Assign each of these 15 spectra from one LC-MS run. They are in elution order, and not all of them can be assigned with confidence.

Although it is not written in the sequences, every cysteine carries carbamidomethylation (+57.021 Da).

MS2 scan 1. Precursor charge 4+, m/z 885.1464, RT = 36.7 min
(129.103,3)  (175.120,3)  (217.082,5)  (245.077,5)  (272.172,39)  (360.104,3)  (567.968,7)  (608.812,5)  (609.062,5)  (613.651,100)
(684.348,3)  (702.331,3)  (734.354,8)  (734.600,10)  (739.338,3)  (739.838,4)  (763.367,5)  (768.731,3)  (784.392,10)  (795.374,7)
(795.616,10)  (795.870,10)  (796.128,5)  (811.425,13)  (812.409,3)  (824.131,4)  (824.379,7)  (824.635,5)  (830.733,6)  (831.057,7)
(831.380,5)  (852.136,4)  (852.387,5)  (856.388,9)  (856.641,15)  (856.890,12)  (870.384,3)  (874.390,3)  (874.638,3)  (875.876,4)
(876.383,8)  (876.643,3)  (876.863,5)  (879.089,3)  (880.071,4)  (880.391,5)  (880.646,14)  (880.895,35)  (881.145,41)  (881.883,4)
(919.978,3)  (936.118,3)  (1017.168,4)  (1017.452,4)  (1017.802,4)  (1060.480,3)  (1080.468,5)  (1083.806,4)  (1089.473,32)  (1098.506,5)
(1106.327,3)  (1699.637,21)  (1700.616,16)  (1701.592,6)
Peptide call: DEDEDEEEDQPRPDHPPQRPSRPEQQEPR (strong, 85%); or anything else (very weak, 15%)
Bonds covered: 11 of 28; Measured neutral mass: 3536.556 Da; Stretches of unproven order: D5-D9, P11-R12, P13-D14, P16-E27
Peak assignments: y1+ = 175.120 | a2+ = 217.082 | b2+ = 245.077 | y2+ = 272.172 | b3+ = 360.104 | y14+++ = 567.968 | y15+++ = 613.651 | y17+++ = 684.348 | y19+++ = 768.731 | y26++++ = 795.374 | y20+++ = 811.425 | y27++++ = 824.131 | y27++++ M+1 = 824.379 | y27++++ M+2 = 824.635 | y28++++ = 856.388 | y28++++ M+1 = 856.641 | y28++++ M+2 = 856.890 | p-H2O++++ = 880.646 | p-NH3++++ = 880.895 | p-NH3++++ M+1 = 881.145 | y15++ = 919.978 | y25+++ = 1017.168 | b27+++ = 1089.473 | y27+++ = 1098.506 | b9+ = 1106.327 | b14+ = 1699.637

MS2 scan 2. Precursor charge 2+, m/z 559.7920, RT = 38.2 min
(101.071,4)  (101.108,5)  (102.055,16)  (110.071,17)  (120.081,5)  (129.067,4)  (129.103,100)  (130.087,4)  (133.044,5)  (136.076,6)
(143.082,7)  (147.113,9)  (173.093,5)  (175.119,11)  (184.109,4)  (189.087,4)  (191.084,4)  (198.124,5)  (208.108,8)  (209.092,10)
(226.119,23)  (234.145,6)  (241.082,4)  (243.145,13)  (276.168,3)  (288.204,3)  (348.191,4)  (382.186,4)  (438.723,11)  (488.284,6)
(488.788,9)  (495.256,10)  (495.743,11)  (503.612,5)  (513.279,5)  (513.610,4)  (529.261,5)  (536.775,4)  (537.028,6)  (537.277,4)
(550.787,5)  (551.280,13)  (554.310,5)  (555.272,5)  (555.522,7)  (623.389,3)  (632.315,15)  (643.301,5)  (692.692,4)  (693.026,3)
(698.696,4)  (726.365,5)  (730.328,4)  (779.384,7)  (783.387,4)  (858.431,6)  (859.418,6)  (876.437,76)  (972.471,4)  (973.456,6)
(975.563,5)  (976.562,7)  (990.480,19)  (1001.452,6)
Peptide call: KNPFHFNSK (very strong, 99%)
Bonds covered: 8 of 8; Measured neutral mass: 1117.569 Da; Stretches of unproven order: none
Peak assignments: a1+ = 101.108 | imm H = 110.071 | imm F = 120.081 | y1-H2O+ = 129.103 | y1-NH3+ = 130.087 | y1+ = 147.113 | b2-NH3+ = 226.119 | y2+ = 234.145 | b2+ = 243.145 | y3+ = 348.191 | int. PFH = 382.186 | y7++ = 438.723 | y4+ = 495.256 | y8++ = 495.743 | p-H2O++ = 550.787 | p-NH3++ = 551.280 | y5+ = 632.315 | int. PFHFN = 643.301 | int. PFHFNS = 730.328 | y6+ = 779.384 | y7-H2O+ = 858.431 | y7-NH3+ = 859.418 | y7+ = 876.437 | b8+ = 972.471 | y8-NH3+ = 973.456 | y8+ = 990.480

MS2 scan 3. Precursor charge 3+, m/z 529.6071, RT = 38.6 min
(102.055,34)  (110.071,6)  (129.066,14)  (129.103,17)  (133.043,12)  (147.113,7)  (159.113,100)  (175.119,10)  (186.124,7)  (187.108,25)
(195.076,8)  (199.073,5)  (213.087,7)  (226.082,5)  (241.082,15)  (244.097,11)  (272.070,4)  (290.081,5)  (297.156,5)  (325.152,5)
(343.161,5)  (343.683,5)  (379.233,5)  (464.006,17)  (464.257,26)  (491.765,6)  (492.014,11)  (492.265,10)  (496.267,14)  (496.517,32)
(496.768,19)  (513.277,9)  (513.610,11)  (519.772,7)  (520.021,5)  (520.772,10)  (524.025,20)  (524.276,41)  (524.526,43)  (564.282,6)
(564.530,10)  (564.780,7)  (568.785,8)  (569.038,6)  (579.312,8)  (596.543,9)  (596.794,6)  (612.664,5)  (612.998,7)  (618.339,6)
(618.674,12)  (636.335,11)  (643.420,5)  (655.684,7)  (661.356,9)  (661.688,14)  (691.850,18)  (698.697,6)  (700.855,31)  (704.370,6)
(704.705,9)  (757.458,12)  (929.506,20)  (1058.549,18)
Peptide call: SVENVEGN(+0.98)GGPGTIKK (very strong, 98%)
Bonds covered: 8 of 15; Measured neutral mass: 1585.799 Da; Stretches of unproven order: S1-V2, G7-N8, P11-K15
Peak assignments: imm E = 102.055 | y1-H2O+ = 129.103 | y1+ = 147.113 | a2+ = 159.113 | b2+ = 187.108 | int. VEN-H2O = 325.152 | int. VEN = 343.161 | y8++ = 379.233 | y11-H2O++ = 520.772 | y12++ = 579.312 | y13++ = 636.335 | y6+ = 643.420 | y14-H2O++ = 691.850 | y14++ = 700.855 | y8+ = 757.458 | y10+ = 929.506 | y11+ = 1058.549

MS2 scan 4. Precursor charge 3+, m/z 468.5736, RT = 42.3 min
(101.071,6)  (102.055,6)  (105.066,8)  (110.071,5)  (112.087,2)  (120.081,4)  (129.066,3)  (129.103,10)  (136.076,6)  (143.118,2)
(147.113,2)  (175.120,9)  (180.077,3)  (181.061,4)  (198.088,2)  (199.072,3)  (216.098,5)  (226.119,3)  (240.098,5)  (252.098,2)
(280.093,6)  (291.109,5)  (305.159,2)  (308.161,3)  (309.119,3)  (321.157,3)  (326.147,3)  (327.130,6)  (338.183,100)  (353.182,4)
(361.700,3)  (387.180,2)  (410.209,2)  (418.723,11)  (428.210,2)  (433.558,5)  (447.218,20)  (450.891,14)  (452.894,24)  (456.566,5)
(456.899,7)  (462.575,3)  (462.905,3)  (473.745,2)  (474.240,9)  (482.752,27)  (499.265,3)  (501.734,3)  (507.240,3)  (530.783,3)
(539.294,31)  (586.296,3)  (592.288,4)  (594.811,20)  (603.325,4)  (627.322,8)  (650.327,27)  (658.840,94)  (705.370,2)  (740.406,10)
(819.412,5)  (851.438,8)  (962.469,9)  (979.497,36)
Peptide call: SQQ(-17.03)LQNLRDYR (moderate, 70%); or anything else (very weak, 30%)
Measured neutral mass: 1402.699 Da
Peak assignments: imm Q = 101.071 | imm R-NH3 = 112.087 | imm Y = 136.076 | y1+ = 175.120 | b2-H2O+ = 198.088 | b2-NH3+ = 199.072 | b2+ = 216.098 | int. QQ(-17.03) = 240.098 | y4++ = 305.159 | b3-H2O+ = 309.119 | y2-NH3+ = 321.157 | b3+ = 327.130 | y2+ = 338.183 | int. QQ(-17.03)L = 353.182 | y5++ = 361.700 | y6-NH3++ = 410.209 | y6++ = 418.723 | y7-H2O++ = 473.745 | y7-NH3++ = 474.240 | y7++ = 482.752 | int. NLRD = 499.265 | y8-NH3++ = 530.783 | y8++ = 539.294 | y9-NH3++ = 586.296 | y4-NH3+ = 592.288 | y9++ = 594.811 | y10-NH3++ = 650.327 | y10++ = 658.840 | y5-NH3+ = 705.370 | y6-NH3+ = 819.412

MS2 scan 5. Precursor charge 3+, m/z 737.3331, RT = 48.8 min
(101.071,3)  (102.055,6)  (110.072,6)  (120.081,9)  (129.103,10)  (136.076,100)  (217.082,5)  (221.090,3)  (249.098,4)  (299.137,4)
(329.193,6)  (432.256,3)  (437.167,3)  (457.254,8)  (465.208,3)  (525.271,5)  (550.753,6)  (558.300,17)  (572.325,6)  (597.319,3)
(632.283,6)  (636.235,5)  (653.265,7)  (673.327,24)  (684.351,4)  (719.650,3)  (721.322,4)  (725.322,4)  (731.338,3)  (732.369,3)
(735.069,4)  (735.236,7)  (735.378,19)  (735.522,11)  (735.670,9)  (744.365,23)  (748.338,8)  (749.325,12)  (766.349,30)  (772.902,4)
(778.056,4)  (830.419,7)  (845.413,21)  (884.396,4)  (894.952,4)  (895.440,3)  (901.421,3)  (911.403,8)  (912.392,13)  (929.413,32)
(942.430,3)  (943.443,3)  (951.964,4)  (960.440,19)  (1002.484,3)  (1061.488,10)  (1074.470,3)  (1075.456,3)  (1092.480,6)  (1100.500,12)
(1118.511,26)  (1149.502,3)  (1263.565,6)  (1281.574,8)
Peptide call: QHGN(+0.98)TGGLYYGTDTADTGAGPR (strong, 90%)
Bonds covered: 12 of 21; Measured neutral mass: 2208.977 Da; Stretches of unproven order: Q1-G7, G18-A19, G20-R22
Peak assignments: a1+ = 101.071 | imm H = 110.072 | imm Y = 136.076 | int. N(+0.98)T = 217.082 | int. YG = 221.090 | b2-NH3+ = 249.098 | y3+ = 329.193 | int. YGTD = 437.167 | y5+ = 457.254 | b9++ = 465.208 | y12-H2O++ = 550.753 | y6+ = 558.300 | y13-H2O++ = 632.283 | b7-NH3+ = 636.235 | b7+ = 653.265 | y7+ = 673.327 | y8+ = 744.365 | b8-H2O+ = 748.338 | b8-NH3+ = 749.325 | b8+ = 766.349 | y9+ = 845.413 | a9+ = 901.421 | b9-H2O+ = 911.403 | b9-NH3+ = 912.392 | b9+ = 929.413 | y10-H2O+ = 942.430 | y10+ = 960.440 | y11+ = 1061.488 | b10-H2O+ = 1074.470 | b10-NH3+ = 1075.456 | b10+ = 1092.480 | y12-H2O+ = 1100.500 | y12+ = 1118.511 | b11+ = 1149.502 | y13-H2O+ = 1263.565 | y13+ = 1281.574

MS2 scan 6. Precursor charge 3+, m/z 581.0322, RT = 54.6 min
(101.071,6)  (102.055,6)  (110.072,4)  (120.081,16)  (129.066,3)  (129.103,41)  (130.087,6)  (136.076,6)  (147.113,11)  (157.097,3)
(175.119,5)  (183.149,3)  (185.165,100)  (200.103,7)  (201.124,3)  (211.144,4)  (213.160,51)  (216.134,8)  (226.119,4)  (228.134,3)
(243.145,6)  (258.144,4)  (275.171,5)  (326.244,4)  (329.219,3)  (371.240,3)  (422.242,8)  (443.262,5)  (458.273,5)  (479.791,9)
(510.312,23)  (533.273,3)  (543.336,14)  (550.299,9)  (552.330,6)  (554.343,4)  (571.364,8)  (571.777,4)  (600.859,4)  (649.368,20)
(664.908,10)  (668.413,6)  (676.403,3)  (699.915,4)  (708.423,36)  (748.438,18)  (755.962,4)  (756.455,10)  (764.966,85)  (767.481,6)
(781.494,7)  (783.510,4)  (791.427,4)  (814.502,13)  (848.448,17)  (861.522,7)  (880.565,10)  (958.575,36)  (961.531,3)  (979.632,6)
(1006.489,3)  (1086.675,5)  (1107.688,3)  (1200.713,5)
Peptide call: no reliable match
Measured neutral mass: 1740.075 Da

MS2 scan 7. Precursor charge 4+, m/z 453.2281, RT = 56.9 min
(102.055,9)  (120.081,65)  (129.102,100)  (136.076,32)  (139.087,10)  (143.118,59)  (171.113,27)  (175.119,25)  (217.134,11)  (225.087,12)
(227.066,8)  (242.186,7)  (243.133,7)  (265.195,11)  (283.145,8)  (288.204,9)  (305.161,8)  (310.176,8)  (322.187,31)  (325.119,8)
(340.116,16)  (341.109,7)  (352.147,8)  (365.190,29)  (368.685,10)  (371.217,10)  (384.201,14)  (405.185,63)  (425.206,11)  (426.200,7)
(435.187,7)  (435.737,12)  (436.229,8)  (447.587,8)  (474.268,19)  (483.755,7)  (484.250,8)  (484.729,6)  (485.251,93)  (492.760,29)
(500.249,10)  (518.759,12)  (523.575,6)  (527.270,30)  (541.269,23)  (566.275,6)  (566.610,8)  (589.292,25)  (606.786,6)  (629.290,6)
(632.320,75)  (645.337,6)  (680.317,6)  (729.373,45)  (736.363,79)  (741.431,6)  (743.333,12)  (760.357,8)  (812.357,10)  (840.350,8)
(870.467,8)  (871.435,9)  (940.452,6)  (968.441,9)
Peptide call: LKVREDENN(-17.03)PFYFR (weak, 60%); or LKVREDEN(-17.03)NPFYFR (very weak, 15%); or anything else (very weak, 25%)
The fragments leave the site open.
Measured neutral mass: 1808.883 Da
Peak assignments (first sequence): imm E = 102.055 | imm F = 120.081 | imm Y = 136.076 | y1+ = 175.119 | b2+ = 242.186 | y2-NH3+ = 305.161 | y2+ = 322.187 | int. ENN(-17.03) = 341.109 | y5++ = 365.190 | b6++ = 371.217 | y6-NH3++ = 405.185 | b7++ = 435.737 | b8-H2O++ = 483.755 | b8-NH3++ = 484.250 | y3+ = 485.251 | b8++ = 492.760 | int. VRED = 500.249 | y12+++ = 523.575 | b9++ = 541.269 | y13+++ = 566.275 | y13+++ M+1 = 566.610 | y4+ = 632.320 | y5+ = 729.373 | b6+ = 741.431 | b7+ = 870.467

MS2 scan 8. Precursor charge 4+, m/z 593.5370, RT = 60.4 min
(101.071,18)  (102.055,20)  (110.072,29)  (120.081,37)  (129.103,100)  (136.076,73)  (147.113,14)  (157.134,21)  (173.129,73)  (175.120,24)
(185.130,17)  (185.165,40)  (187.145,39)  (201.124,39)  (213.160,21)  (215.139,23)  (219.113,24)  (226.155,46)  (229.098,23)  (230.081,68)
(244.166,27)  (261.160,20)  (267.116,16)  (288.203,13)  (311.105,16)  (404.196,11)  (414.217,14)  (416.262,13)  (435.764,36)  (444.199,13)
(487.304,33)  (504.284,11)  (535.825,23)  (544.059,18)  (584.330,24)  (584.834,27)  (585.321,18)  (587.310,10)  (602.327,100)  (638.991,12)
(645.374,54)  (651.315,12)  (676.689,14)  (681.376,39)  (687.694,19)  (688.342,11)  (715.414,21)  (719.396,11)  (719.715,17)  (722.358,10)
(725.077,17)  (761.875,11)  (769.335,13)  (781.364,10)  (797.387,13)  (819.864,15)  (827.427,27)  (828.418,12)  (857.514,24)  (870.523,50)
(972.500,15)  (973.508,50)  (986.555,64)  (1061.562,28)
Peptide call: YM(+15.99)PN(+0.98)HAMTPHISGTTIDAQLR (weak, 45%); or YM(+15.99)PNHAMTPHISGTTIDAQLR selected as M+1 (very weak, 25%); or YMPN(+0.98)HAM(+15.99)TPHISGTTIDAQLR (very weak, 10%); or anything else (very weak, 20%)
Measured neutral mass: 2370.119 Da
Peak assignments (first sequence): imm Q = 101.071 | imm H = 110.072 | imm Y = 136.076 | y1+ = 175.120 | y2+ = 288.203 | b2+ = 311.105 | y3+ = 416.262 | y4+ = 487.304 | y5+ = 602.327 | y6+ = 715.414 | b14-H2O++ = 769.335 | b15-H2O++ = 819.864 | y10+ = 1061.562

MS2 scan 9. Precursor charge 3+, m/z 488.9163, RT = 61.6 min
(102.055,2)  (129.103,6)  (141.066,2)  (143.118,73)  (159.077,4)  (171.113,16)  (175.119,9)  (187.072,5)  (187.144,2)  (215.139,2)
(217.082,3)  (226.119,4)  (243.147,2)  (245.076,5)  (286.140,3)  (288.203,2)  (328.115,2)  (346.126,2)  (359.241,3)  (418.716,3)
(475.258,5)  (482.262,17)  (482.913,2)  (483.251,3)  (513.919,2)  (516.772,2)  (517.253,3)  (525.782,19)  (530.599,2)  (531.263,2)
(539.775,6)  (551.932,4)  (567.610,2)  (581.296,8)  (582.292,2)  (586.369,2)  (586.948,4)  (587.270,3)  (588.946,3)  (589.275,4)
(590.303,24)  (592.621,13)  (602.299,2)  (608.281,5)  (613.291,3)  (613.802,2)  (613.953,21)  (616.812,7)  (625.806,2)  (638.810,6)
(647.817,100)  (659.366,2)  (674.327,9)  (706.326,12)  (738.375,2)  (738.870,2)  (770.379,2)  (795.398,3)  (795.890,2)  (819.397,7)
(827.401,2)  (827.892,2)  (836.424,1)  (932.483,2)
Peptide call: GIDETICTMRLR (very strong, 99%)
Bonds covered: 7 of 11; Measured neutral mass: 1463.727 Da; Stretches of unproven order: G1-I2, C7-R10
Peak assignments: imm E = 102.055 | a2+ = 143.118 | b2+ = 171.113 | y1+ = 175.119 | int. TI-CO = 187.144 | int. TI = 215.139 | int. DE-CO = 217.082 | int. DE = 245.076 | b3+ = 286.140 | y2+ = 288.203 | int. DET-H2O = 328.115 | int. DET = 346.126 | y6++ = 418.716 | y7++ = 475.258 | p-H2O+++ = 482.913 | p-H2O+++ M+1 = 483.251 | y8-H2O++ = 516.772 | y8++ = 525.782 | y9-H2O++ = 581.296 | b10++ = 589.275 | y9++ = 590.303 | y10-H2O++ = 638.810 | y10++ = 647.817 | y5-NH3+ = 659.366 | y6-NH3+ = 819.397 | y6+ = 836.424 | y7-NH3+ = 932.483

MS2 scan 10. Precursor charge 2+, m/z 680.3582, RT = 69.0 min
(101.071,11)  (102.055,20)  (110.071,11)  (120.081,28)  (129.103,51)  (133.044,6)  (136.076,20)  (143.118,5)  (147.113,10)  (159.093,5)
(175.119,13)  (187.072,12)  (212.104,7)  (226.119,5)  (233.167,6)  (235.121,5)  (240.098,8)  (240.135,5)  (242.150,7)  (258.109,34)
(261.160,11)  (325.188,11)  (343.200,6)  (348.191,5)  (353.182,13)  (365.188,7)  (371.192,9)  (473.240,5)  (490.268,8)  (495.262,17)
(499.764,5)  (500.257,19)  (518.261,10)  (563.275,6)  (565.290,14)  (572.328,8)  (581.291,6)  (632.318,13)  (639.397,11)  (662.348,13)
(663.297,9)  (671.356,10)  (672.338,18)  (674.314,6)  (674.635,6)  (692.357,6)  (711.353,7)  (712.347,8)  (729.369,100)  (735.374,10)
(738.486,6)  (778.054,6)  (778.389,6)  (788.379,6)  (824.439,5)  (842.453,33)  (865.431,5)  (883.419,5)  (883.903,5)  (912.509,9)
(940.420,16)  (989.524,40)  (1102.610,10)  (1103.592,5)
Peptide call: EGALFLPHFNSK (very strong, 99%)
Bonds covered: 9 of 11; Measured neutral mass: 1358.702 Da; Stretches of unproven order: E1-G2, N10-S11
Peak assignments: a1+ = 102.055 | imm H = 110.071 | imm F = 120.081 | y1-H2O+ = 129.103 | y1+ = 147.113 | b2+ = 187.072 | int. LF-CO = 233.167 | int. PH = 235.121 | b3-H2O+ = 240.098 | int. GAL = 242.150 | b3+ = 258.109 | int. LF = 261.160 | a4+ = 343.200 | y3+ = 348.191 | b4-H2O+ = 353.182 | y6++ = 365.188 | b4+ = 371.192 | a5+ = 490.268 | y4+ = 495.262 | b5-H2O+ = 500.257 | b5+ = 518.261 | y5+ = 632.318 | p-H2O++ = 671.356 | y6-H2O+ = 711.353 | y6-NH3+ = 712.347 | y6+ = 729.369 | y7-H2O+ = 824.439 | y7+ = 842.453 | y8+ = 989.524 | y9+ = 1102.610

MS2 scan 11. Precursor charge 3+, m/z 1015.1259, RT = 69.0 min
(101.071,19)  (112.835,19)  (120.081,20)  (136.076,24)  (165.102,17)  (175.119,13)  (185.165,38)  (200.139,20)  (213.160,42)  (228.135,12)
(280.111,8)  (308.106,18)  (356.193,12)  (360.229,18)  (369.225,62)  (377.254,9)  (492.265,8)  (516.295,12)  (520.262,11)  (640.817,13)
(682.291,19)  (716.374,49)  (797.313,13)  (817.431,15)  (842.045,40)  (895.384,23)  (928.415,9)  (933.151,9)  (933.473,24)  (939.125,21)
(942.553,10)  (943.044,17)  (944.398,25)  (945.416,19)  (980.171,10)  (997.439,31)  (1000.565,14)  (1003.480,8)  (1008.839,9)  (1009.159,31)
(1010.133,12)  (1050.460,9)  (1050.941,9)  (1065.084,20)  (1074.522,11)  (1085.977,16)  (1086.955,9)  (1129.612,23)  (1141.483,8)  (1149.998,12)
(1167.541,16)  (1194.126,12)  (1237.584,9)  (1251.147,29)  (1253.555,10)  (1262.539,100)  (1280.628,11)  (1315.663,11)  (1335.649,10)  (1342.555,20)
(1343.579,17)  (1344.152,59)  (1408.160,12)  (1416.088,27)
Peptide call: LVFCPQQAEDDKCGDIGISIDHDDGT(-18.01)R (weak, 50%); or LVFCPQQAEDDKCGDIGISIDHDD(-18.01)GTR (very weak, 20%); or LVFCPQQAEDDKCGDIGISIDHD(-18.01)DGTR (very weak, 20%)
The fragments leave the site open.
Measured neutral mass: 3042.356 Da
Peak assignments (first sequence): imm Q = 101.071 | imm F = 120.081 | y1+ = 175.119 | a2+ = 185.165 | b2+ = 213.160 | b3+ = 360.229 | a4+ = 492.265 | b4+ = 520.262 | y12++ = 640.817 | y6+ = 682.291 | y7+ = 797.313 | y24+++ = 895.384 | y17++ = 928.415 | y9+ = 997.439 | y19++ = 1050.460 | y20++ = 1085.977 | y21-NH3++ = 1141.483 | y21++ = 1149.998 | y11+ = 1167.541 | y23-H2O++ = 1253.555 | y23++ = 1262.539 | y12+ = 1280.628 | y24++ = 1342.555 | y25++ = 1416.088

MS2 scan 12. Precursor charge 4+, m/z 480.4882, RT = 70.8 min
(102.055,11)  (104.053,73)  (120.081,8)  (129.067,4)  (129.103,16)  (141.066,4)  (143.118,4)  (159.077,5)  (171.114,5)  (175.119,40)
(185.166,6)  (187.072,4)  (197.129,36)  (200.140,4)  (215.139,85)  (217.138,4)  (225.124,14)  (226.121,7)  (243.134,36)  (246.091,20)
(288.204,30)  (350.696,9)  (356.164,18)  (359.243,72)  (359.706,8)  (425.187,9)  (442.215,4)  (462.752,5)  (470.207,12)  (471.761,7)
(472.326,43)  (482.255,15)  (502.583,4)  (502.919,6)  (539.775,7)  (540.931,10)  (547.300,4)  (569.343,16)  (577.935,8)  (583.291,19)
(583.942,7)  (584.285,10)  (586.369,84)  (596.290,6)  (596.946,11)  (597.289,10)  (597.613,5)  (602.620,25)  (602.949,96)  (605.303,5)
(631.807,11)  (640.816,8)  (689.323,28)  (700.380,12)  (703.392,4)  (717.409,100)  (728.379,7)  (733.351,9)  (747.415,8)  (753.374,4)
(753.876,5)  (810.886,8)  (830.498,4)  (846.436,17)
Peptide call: no peptide assigned
Measured neutral mass: 1917.924 Da

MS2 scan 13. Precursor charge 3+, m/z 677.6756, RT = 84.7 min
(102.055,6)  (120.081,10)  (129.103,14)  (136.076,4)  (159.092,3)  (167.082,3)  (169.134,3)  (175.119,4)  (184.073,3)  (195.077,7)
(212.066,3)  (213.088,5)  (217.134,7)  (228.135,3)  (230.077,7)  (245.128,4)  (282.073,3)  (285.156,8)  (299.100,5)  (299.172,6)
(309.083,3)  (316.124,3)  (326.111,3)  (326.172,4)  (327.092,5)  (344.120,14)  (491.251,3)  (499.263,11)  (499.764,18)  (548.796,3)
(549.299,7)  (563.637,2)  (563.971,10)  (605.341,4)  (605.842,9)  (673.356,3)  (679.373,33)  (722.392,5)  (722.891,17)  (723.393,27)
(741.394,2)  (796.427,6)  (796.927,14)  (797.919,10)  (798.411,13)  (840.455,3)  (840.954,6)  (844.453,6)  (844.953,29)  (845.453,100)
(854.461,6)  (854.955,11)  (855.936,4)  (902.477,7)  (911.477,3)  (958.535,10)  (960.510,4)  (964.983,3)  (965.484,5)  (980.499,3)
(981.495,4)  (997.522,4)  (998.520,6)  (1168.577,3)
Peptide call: NNNPFSFLVPPQESQ(+0.98)RR (weak, 50%); or NNNPFSFLVPPQ(+0.98)ESQRR (weak, 45%)
The fragments leave the site open.
Measured neutral mass: 2030.005 Da
Peak assignments (first sequence): imm E = 102.055 | imm F = 120.081 | y1+ = 175.119 | b2-NH3+ = 212.066 | b3-NH3+ = 326.111 | y8-NH3++ = 491.251 | y8++ = 499.764 | y9++ = 549.299 | y14+++ = 563.637 | y10++ = 605.842 | y11++ = 679.373 | y12++ = 722.891 | y12++ M+1 = 723.393 | y13++ = 796.427 | y14++ = 844.953 | y8-H2O+ = 980.499 | y8-NH3+ = 981.495 | y8+ = 998.520

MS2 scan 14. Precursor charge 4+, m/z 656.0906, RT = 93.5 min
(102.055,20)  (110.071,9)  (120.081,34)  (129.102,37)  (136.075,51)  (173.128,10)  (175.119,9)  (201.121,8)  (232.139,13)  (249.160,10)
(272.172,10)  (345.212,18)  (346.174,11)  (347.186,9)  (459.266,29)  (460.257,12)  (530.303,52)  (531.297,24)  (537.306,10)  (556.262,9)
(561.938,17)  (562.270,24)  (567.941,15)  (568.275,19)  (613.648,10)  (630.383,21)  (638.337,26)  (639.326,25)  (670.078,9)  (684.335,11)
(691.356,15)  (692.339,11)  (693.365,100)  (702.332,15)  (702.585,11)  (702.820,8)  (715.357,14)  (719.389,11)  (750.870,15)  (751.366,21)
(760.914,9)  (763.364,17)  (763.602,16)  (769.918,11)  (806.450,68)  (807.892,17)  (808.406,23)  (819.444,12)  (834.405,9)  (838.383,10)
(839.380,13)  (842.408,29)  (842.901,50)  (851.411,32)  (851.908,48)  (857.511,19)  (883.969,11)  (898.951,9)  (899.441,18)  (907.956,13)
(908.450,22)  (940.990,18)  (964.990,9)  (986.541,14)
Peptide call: KNAMFVPHYNLNANSIIYALNGR selected as M+1 (moderate, 70%); or KNAMFVPHYNLNAN(+0.98)SIIYALNGR (very weak, 10%); or anything else (very weak, 20%)
Either deamidation, or the instrument picked a heavier isotope.
Measured neutral mass: 2620.333 Da (M+1 peak)
Peak assignments (first sequence): imm H = 110.071 | imm F = 120.081 | imm Y = 136.075 | int. SI-CO = 173.128 | y1+ = 175.119 | int. SI = 201.121 | y2+ = 232.139 | y6++ = 347.186 | y4+ = 459.266 | y5+ = 530.303 | b15+++ = 567.941 | b15+++ M+1 = 568.275 | b6+ = 691.356 | y6+ = 693.365 | b12++ = 715.357 | b13++ = 750.870 | b13++ M+1 = 751.366 | y7+ = 806.450 | b14++ = 807.892 | b15-H2O++ = 842.408 | b15-NH3++ = 842.901 | b15++ = 851.411 | b15++ M+1 = 851.908 | b16-H2O++ = 898.951 | b16-NH3++ = 899.441 | b16++ = 907.956 | b8-NH3+ = 908.450

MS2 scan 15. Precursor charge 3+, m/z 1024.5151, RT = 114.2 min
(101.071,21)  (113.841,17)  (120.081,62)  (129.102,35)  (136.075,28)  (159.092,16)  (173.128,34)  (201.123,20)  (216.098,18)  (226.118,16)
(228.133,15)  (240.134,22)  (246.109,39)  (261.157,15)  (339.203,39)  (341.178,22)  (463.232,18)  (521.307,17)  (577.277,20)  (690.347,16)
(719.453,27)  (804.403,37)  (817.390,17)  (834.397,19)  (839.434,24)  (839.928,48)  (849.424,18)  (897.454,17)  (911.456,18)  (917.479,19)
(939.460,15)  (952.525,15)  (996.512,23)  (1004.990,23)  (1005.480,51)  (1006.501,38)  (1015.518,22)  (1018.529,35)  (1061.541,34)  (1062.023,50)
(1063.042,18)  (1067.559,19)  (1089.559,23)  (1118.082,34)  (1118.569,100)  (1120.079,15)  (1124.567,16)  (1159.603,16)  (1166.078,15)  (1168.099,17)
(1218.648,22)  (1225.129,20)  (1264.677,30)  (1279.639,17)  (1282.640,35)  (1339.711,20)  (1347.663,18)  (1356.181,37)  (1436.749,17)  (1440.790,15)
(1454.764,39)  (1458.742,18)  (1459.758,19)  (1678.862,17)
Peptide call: SGTLFDNVLITDDPEYAKQ(+0.98)LVEETWGK selected as M+2 (moderate, 75%); or anything else (very weak, 25%)
Measured neutral mass: 3070.523 Da (M+2 peak)
Peak assignments: imm F = 120.081 | y1-H2O+ = 129.102 | imm Y = 136.075 | imm W = 159.092 | b3+ = 246.109 | b4-H2O+ = 341.178 | b8-NH3+ = 817.390 | b8+ = 834.397 | y14++ = 839.928 | y15++ = 897.454 | y17++ = 1005.480 | y18++ = 1062.023 | y19++ = 1118.569 | y20-NH3++ = 1159.603 | y20++ = 1168.099 | y10+ = 1218.648 | y21++ = 1225.129 | y22++ = 1282.640 | y23-NH3++ = 1347.663 | y23++ = 1356.181 | y14+ = 1678.862

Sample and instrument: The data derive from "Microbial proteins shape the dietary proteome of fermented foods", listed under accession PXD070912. Bead-beating lysis in 5% SDS, S-Trap digestion with trypsin, 1 µg peptides on 75 cm PepMap C18 nanoLC, 140 min gradient, Orbitrap Exploris 480 DDA top-15. The sample: material: tempeh; extract: SDS lysate, S-Trap tryptic peptides. The sample was digested using trypsin. The spectra come from Orbitrap Exploris 480, and fragmentation was by HCD.